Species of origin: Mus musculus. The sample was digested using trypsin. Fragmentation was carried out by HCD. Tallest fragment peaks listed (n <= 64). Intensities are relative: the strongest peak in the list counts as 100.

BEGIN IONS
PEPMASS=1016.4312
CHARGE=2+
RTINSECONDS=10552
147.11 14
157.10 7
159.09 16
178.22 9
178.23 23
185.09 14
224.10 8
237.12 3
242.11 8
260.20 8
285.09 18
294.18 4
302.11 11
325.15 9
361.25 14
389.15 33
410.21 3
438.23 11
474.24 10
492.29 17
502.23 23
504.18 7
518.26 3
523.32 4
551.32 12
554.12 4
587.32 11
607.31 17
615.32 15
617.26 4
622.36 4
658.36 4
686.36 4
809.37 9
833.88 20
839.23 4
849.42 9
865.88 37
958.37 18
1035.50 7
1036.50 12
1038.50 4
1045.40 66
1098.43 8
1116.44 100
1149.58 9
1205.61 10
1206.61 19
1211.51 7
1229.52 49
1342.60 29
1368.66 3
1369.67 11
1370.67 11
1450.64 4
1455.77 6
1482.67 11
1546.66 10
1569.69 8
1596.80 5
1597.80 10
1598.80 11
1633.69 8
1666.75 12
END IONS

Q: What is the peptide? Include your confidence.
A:
* WDPSGM(ox)LLASC(mmts)SDDMTLK | 99%

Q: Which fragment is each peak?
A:
y(1): 147.11
int. PS-CO: 157.10
immonium W: 159.09
int. PS: 185.09
int. PSG-H2O: 224.10
int. PSG: 242.11
y(2): 260.20
b(2): 302.11
y(3): 361.25
int. PSGM(ox): 389.15
y(4): 492.29
int. PSGM(ox)L: 502.23
y(5): 607.31
int. PSGM(ox)LL: 615.32
y(7): 809.37
y(16)-CH4SO^2: 833.88
y(16)^2: 865.88
y(8): 958.37
y(9): 1045.40
y(10)-H2O: 1098.43
y(10): 1116.44
y(11)-H2O: 1211.51
y(11): 1229.52
y(12): 1342.60
y(14)-CH4SO: 1482.67
y(14): 1546.66
y(15)-CH4SO: 1569.69
y(15): 1633.69
y(16)-CH4SO: 1666.75